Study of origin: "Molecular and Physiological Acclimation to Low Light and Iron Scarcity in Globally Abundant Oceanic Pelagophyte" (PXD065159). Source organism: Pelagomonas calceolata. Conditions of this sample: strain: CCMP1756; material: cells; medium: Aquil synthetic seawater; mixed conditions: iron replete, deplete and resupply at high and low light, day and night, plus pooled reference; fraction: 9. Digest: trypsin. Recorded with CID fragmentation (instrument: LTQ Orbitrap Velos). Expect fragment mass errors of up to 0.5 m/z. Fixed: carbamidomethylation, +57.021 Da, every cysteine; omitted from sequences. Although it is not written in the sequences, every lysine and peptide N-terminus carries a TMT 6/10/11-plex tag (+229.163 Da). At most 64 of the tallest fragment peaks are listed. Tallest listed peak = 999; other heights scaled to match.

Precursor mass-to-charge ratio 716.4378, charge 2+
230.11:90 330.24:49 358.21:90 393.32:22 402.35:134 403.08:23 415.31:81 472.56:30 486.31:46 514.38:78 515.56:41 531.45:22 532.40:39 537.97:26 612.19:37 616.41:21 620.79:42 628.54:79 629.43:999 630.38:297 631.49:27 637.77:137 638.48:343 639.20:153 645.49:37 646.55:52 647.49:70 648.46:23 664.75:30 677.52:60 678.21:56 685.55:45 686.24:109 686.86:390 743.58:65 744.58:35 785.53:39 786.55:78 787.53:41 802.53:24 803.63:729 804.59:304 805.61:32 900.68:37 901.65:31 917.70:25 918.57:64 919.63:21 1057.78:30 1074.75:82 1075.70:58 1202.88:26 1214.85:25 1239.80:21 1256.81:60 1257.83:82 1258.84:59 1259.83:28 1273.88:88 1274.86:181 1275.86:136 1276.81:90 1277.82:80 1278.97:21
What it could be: {"QGVDGTIKR": "99%"}
Mods: only the fixed ones | Elemental formula: C56[13C]8H112N16[15N]2O18 | Monoisotopic mass: 1430.8611 Da | Error: -0.0 ppm | Explained intensity: 55% | Bond coverage: 7 of 8 | Observed mass: 1430.861 Da | Stretches of unproven order: G5-T6
Fragment ions: a(1) (330.24); b(1) (358.21); y(5)^2 (402.35); b(2) (415.31); a(3) (486.31); b(3) (514.38); y(2) (532.40); y(8)^2 (537.97); y(3)-NH3 (628.54); b(4) (629.43); b(4)+i (630.38); y(3) (645.49); y(5)-H2O (785.53); y(5)-NH3 (786.55); y(5) (803.63); y(5)+i (804.59); y(6) (918.57); y(6)+i (919.63); y(8)-NH3 (1057.78); y(8) (1074.75); y(8)+i (1075.70); b(8)-H2O (1239.80); b(8) (1257.83); b(8)+i (1258.84)